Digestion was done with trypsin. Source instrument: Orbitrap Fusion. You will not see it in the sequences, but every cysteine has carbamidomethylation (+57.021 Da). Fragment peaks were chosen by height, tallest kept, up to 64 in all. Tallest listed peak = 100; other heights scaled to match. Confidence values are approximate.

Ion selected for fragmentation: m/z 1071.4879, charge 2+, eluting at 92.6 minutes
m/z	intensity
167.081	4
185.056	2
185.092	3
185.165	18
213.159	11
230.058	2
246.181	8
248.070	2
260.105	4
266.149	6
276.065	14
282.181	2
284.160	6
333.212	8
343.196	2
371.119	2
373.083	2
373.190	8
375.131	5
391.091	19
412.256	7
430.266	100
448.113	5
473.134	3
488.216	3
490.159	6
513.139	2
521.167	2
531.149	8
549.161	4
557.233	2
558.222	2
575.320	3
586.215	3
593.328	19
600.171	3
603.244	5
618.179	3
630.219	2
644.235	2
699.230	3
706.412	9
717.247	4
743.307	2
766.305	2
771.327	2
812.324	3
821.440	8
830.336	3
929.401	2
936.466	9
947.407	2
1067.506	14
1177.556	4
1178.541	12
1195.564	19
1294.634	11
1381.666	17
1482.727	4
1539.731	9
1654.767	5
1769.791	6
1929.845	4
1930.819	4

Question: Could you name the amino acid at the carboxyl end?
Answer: Lysine, written K.

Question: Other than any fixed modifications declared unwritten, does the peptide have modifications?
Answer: No, there is none to report.

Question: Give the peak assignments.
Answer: 246.18: y2, 333.21: y3, 430.27: y4, 593.33: y5, 706.41: y6, 821.44: y7, 936.47: y8, 1067.51: y9, 1195.56: y10, 1294.63: y11, 1381.67: y12, 1539.73: y14, 1654.77: y15, 1769.79: y16, 213.16: b2, 373.19: b3, 488.22: b4, 603.24: b5, 947.41: b9, 412.26: y4-H2O, 575.32: y5-H2O, 1177.56: y10-H2O, 1178.54: y10-NH3, 743.31: b7-H2O, 830.34: b8-H2O, 929.40: b9-H2O, 185.17: a2, 167.08: internal PS-H2O, 185.09: internal PS, 248.07: internal CD-CO, 260.11: internal VC, 266.15: internal PSV-H2O, 276.07: internal CD, 284.16: internal PSV, 375.13: internal VCD, 391.09: internal CDD, 448.11: internal CDDG, 490.16: internal VCDD

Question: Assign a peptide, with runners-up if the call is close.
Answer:
1) IVCDDGTSVQMDDLYPSVK | near certain

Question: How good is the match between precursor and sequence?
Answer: By calculation the m/z is 1071.4901, which means an error of -2.1 ppm.